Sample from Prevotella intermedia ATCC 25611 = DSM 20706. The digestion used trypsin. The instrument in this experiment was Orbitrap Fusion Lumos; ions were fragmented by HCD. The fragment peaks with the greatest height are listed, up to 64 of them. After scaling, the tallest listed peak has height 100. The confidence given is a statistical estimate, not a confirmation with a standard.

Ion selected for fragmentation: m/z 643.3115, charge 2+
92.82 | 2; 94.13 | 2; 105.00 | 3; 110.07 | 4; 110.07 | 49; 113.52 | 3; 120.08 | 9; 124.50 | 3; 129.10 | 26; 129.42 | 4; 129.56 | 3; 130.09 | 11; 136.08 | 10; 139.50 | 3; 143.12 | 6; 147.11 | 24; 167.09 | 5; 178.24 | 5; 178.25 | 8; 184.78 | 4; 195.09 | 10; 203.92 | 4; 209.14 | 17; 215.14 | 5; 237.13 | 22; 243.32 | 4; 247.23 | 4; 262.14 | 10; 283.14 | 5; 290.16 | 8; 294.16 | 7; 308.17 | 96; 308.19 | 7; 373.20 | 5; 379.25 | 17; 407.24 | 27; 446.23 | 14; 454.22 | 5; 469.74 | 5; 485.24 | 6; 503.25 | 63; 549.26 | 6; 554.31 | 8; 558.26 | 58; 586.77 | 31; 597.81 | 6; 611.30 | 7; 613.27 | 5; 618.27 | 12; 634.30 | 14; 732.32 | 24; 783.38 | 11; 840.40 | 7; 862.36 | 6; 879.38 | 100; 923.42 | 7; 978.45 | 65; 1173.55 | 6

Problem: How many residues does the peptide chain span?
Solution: The peptide has 12 residues.

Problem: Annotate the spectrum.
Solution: 147.11 is y1 | 262.14 is y2 | 446.23 is y4 | 503.25 is y5 | 618.27 is y6 | 732.32 is y7 | 879.38 is y8 | 978.45 is y9 | 558.26 is y10^2 | 586.77 is y11^2 | 308.17 is b3 | 407.24 is b4 | 554.31 is b5 | 783.38 is b7 | 840.40 is b8 | 129.10 is y1-18 | 130.09 is y1-17 | 485.24 is y5-18 | 862.36 is y8-17 | 549.26 is y10-18^2 | 290.16 is b3-18 | 143.12 is a2 | 379.25 is a4 | 634.30 is precursor-18^2 | 167.09 is GH-28 internal | 195.09 is GH internal | 209.14 is HV-28 internal | 237.13 is HV internal | 294.16 is GHV internal | 110.07 is immonium H | 120.08 is immonium F

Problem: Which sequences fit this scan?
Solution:
- LGHVFNDGPSDK: 99%

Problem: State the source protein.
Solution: Multifunctional fusion protein (msrB, A0A0T7ANR0), residues 173 to 184 (shared; other genes: 1).

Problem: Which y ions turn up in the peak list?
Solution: y1, y2, y4, y5, y6, y7, y8, y9, y10 and y11.

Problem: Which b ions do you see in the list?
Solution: b3, b4, b5, b7 and b8.

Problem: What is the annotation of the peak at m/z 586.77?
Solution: The peak at m/z 586.77 comes from y11^2, that is, the last 11 residues (GHVFNDGPSDK), charge 2+.